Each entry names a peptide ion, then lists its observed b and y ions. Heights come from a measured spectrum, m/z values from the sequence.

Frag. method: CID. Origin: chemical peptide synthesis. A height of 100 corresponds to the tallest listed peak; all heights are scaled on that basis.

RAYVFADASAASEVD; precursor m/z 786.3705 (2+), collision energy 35
228.146(1) [b2] 233.113(4) [y2] 362.156(2) [y3] 391.209(3) [b3] 412.208(2) [b7++] 447.727(1) [b8++]
449.188(7) [y4] 490.277(15) [b4] 491.243(3) [b9++] 520.225(7) [y5] 526.762(6) [b10++] 562.280(15) [b11++]
591.262(8) [y6] 605.796(12) [b12++] 637.346(11) [b5] 670.318(35) [b13++] 678.294(9) [y7] 708.383(18) [b6]
719.852(100) [b14++] 749.331(13) [y8] 823.410(10) [b7] 864.358(7) [y9] 894.447(18) [b8] 935.395(6) [y10]
981.479(15) [b9] 1052.516(20) [b10] 1082.464(10) [y11] 1123.553(29) [b11] 1181.532(3) [y12] 1210.585(10) [b12]
1339.628(17) [b13] 1344.595(1) [y13]

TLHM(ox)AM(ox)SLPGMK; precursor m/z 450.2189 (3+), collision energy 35
147.113(7) [y1] 168.091(1) [y3++] 215.139(5) [b2] 216.617(5) [y4++] 250.120(2) [b4++] 273.159(2) [y5++]
278.153(1) [y2] 285.639(3) [b5++] 335.175(4) [y3] 352.198(4) [b3] 359.157(8) [b6++] 390.193(19) [y7++]
402.673(10) [b7++] 425.712(6) [y8++] 432.228(100) [y4] 459.215(10) [b8++] 499.229(7) [y9++] 499.233(7) [b4]
507.741(1) [b9++] 536.252(26) [b10++] 545.312(16) [y5] 567.759(34) [y10++] 570.270(10) [b5] 601.772(11) [b11++]
632.344(22) [y6] 717.306(4) [b6] 779.379(3) [y7] 804.338(7) [b7] 850.416(1) [y8] 917.422(2) [b8]
1071.496(1) [b10]

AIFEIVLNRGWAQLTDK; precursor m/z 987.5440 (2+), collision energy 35
332.197(3) [b3] 363.187(27) [y3] 459.738(3) [y8++] 461.239(24) [b4] 476.271(26) [y4] 537.788(1) [y9++]
557.324(6) [b10++] 574.324(20) [b5] 594.810(1) [y10++] 604.330(12) [y5] 650.364(5) [b11++] 651.352(3) [y11++]
673.392(23) [b6] 675.367(55) [y6] 685.883(9) [b12++] 700.886(8) [y12++] 757.428(15) [y13++] 786.476(9) [b7]
806.454(10) [b14++] 856.978(22) [b15++] 861.446(12) [y7] 895.483(45) [y15++] 900.519(4) [b8] 914.491(2) [b16++]
918.468(37) [y8] 952.025(4) [y16++] 1056.620(49) [b9] 1074.569(21) [y9] 1113.641(27) [b10] 1188.612(45) [y10]
1299.721(100) [b11] 1301.696(54) [y11] 1370.758(76) [b12] 1400.765(44) [y12] 1498.817(62) [b13] 1513.849(9) [y13]
1611.901(51) [b14] 1642.891(2) [y14] 1712.948(23) [b15] 1789.960(1) [y15] 1827.975(34) [b16]

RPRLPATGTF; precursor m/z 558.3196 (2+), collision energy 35
166.086(10) [y1] 254.161(46) [b2] 267.134(16) [y2] 310.703(4) [b5++] 324.155(3) [y3] 346.222(14) [b6++]
396.746(8) [b7++] 410.262(15) [b3] 425.203(25) [y4] 425.256(25) [b8++] 431.743(10) [y8++] 475.780(100) [b9++]
480.269(3) [y9++] 496.240(5) [y5] 523.346(19) [b4] 593.293(23) [y6] 620.399(1) [b5] 691.436(1) [b6]
706.377(20) [y7] 792.484(2) [b7] 849.505(5) [b8] 862.478(49) [y8] 950.553(9) [b9] 959.531(44) [y9]

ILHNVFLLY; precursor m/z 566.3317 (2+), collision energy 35
182.081(22) [y1] 227.175(4) [b2] 239.642(1) [b4++] 289.176(1) [b5++] 295.165(35) [y2] 362.711(2) [b6++]
364.234(2) [b3] 408.249(4) [y3] 453.248(7) [y7++] 475.795(84) [b8++] 478.277(2) [b4] 509.790(1) [y8++]
555.318(3) [y4] 577.346(15) [b5] 654.386(1) [y5] 724.414(22) [b6] 768.429(1) [y6] 837.498(100) [b7]
905.488(1) [y7] 950.582(88) [b8] 1018.572(1) [y8]

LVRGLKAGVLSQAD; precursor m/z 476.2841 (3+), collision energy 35
134.045(1) [y1] 185.134(1) [b3++] 205.082(9) [y2] 213.160(1) [b2] 270.187(1) [b5++] 333.140(1) [y3]
334.234(2) [b6++] 369.261(2) [b3] 369.753(2) [b7++] 398.264(1) [b8++] 420.173(4) [y4] 426.282(4) [b4]
444.743(4) [y9++] 447.798(6) [b9++] 501.285(1) [y10++] 504.340(14) [b10++] 533.257(2) [y5] 539.366(3) [b5]
547.856(6) [b11++] 607.846(1) [y12++] 611.885(85) [b12++] 632.325(1) [y6] 647.404(100) [b13++] 657.380(1) [y13++]
667.461(1) [b6] 689.346(1) [y7] 738.498(1) [b7] 760.384(1) [y8] 795.520(1) [b8] 888.479(1) [y9]
894.588(1) [b9] 1007.672(1) [b10]

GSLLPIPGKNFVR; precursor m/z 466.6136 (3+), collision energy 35
145.061(2) [b2] 175.119(1) [y1] 211.132(1) [y3++] 258.145(11) [b3] 268.153(1) [y4++] 274.187(1) [y2]
332.200(1) [y5++] 360.711(1) [y6++] 371.229(29) [b4] 409.238(9) [y7++] 421.256(1) [y3] 432.271(1) [b9++]
468.282(1) [b5] 489.293(1) [b10++] 514.306(100) [y9++] 535.299(1) [y4] 562.827(1) [b11++] 570.848(31) [y10++]
581.366(2) [b6] 627.390(50) [y11++] 663.394(1) [y5] 670.906(1) [y12++] 678.419(1) [b7] 720.415(1) [y6]
735.440(1) [b8] 817.468(1) [y7] 863.535(1) [b9] 977.578(1) [b10] 1027.605(1) [y9] 1124.646(1) [b11]

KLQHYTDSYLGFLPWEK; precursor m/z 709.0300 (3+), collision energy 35
242.186(1) [b2] 254.156(1) [b4++] 276.155(1) [y2] 280.147(1) [y4++] 336.689(1) [y5++] 370.245(1) [b3]
386.211(1) [b6++] 410.224(1) [y6++] 443.725(4) [b7++] 462.235(2) [y3] 487.241(4) [b8++] 495.276(7) [y8++]
507.304(2) [b4] 559.287(47) [y4] 568.772(35) [b9++] 576.808(1) [y9++] 620.324(4) [y10++] 625.314(100) [b10++]
653.825(32) [b11++] 670.367(2) [b5] 672.372(15) [y5] 677.838(7) [y11++] 727.359(25) [b12++] 728.361(4) [y12++]
771.415(2) [b6] 783.901(61) [b13++] 809.893(1) [y13++] 819.440(15) [y6] 832.428(3) [b14++] 876.461(70) [y7]
878.422(12) [y14++] 886.442(1) [b7] 925.467(4) [b15++] 973.474(2) [b8] 989.545(17) [y8] 989.989(17) [b16++]
998.994(3) [y16++] 1136.537(6) [b9] 1152.609(1) [y9] 1239.641(1) [y10] 1249.621(1) [b10] 1354.668(1) [y11]
1566.795(1) [b13]

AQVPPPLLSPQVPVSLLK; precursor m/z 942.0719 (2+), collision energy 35
299.171(1) [b3] 373.281(1) [y3] 396.224(1) [b4] 460.313(1) [y4] 493.277(1) [b5] 534.327(1) [y10++]
559.381(1) [y5] 590.330(1) [b6] 656.434(2) [y6] 695.937(1) [y13++] 703.414(1) [b7] 744.463(1) [y14++]
755.503(1) [y7] 792.990(100) [y15++] 816.498(2) [b8] 842.524(6) [y16++] 883.561(1) [y8] 903.530(1) [b9]
906.553(1) [y17++] 980.614(2) [y9] 1000.583(1) [b10] 1067.646(3) [y10] 1128.641(1) [b11] 1180.730(1) [y11]
1227.710(2) [b12] 1293.814(1) [y12] 1324.762(1) [b13] 1390.867(1) [y13] 1423.831(1) [b14] 1487.920(1) [y14]
1510.863(1) [b15] 1584.972(2) [y15] 1623.947(1) [b16] 1684.041(1) [y16] 1737.031(1) [b17]

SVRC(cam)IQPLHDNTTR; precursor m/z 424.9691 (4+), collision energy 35
172.108(1) [b3++] 175.119(1) [y1] 187.108(4) [b2] 189.111(1) [y3++] 246.132(1) [y4++] 252.123(1) [b4++]
276.167(1) [y2] 286.147(1) [y7+++] 303.646(1) [y5++] 308.665(4) [b5++] 318.498(7) [y8+++] 343.209(2) [b3]
361.184(2) [y9+++] 364.531(15) [b9+++] 372.175(4) [y6++] 372.695(38) [b6++] 377.214(2) [y3] 398.879(2) [y10+++]
428.717(1) [y7++] 440.887(1) [b11+++] 452.223(1) [y11+++] 477.244(100) [y8++] 477.763(59) [b8++] 491.257(2) [y4]
503.239(1) [b4] 504.256(45) [y12+++] 508.253(1) [b13+++] 541.273(9) [y9++] 603.806(1) [b10++] 606.284(1) [y5]
616.324(4) [b5] 711.351(1) [b12++] 743.343(2) [y6] 744.382(1) [b6]

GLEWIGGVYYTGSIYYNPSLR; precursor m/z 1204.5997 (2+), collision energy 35
375.235(2) [y3] 472.288(27) [y4] 486.235(6) [b4] 585.301(8) [y10++] 586.331(26) [y5] 599.319(2) [b5]
656.340(8) [b6] 717.357(8) [y12++] 749.394(24) [y6] 798.888(16) [y13++] 812.430(3) [b8] 848.422(35) [y14++]
905.444(1) [y16++] 912.457(46) [y7] 961.986(20) [y17++] 975.493(35) [b9] 1025.542(35) [y8] 1112.573(22) [y9]
1119.547(46) [y19++] 1138.557(37) [b10] 1169.595(46) [y10] 1176.089(80) [y20++] 1239.604(10) [b11] 1270.643(50) [y11]
1296.626(6) [b12] 1383.658(16) [b13] 1433.706(38) [y12] 1596.769(100) [y13] 1659.805(11) [b15] 1695.838(11) [y14]
1752.859(14) [y15] 1809.881(34) [y16] 1822.869(7) [b16] 1922.965(14) [y17] 1936.912(17) [b17]

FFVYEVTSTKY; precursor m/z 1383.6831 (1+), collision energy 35
394.213(12) [b3] 411.224(2) [y3] 498.256(11) [y4] 557.276(21) [b4] 599.304(65) [y5] 686.318(62) [b5]
698.372(53) [y6] 785.387(81) [b6] 827.415(34) [y7] 886.435(100) [b7] 973.467(37) [b8] 990.478(59) [y8]
1074.514(36) [b9] 1089.546(25) [y9] 1202.609(31) [b10] 1236.615(8) [y10]